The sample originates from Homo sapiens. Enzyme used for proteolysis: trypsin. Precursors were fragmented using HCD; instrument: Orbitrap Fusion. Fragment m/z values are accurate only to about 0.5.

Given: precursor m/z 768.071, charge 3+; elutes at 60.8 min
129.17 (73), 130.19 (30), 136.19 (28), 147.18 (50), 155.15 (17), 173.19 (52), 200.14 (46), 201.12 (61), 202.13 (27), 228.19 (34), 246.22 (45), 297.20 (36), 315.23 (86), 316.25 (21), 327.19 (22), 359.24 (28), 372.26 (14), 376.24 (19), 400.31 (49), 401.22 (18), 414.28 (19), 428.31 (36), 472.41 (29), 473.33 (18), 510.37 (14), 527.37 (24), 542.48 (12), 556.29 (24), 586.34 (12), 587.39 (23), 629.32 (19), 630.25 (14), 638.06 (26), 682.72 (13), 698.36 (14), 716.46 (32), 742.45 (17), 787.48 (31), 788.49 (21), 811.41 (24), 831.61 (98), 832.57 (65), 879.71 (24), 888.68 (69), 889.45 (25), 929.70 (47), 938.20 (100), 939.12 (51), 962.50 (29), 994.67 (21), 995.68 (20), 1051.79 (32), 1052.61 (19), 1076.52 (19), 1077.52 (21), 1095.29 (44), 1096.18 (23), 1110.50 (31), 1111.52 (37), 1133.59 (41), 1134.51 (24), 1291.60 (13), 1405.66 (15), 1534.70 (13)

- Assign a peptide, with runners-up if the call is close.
    LSNIVLKENGTGNMDEDLLVK	high, 99%

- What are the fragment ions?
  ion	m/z
y1	147.18
y2	246.22
y3	359.24
y4	472.41
y5	587.39
y6	716.46
y7	831.61
y8	962.50
y9	1076.52
y10	1133.59
y12	1291.60
y13	1405.66
y14	1534.70
y16++	888.68
y17++	938.20
y18++	994.67
y19++	1051.79
y20++	1095.29
b2	201.12
b3	315.23
b4	428.31
b5	527.37
y1-H2O	129.17
y2-H2O	228.19
y6-H2O	698.36
b3-H2O	297.20
b5-NH3	510.37
a2	173.19
a4	400.31
y16-H2O++ or b8-H2O	879.71
y7 M+1	832.57
y10 M+1	1134.51

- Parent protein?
  Condensin-2 complex subunit D3 (NCAPD3, P42695), residues 835 to 855.

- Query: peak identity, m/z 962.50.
  The signal at m/z 962.50 is annotated y8: the last 8 residues (MDEDLLVK), charge 1+.

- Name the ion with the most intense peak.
  The ion at m/z 938.20 is y17++, corresponding to the last 17 residues (VLKENGTGNMDEDLLVK), charge 2+.

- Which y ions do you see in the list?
  y1, y2, y3, y4, y5, y6, y7, y8, y9, y10, y12, y13, y14, y16, y17, y18, y19 and y20.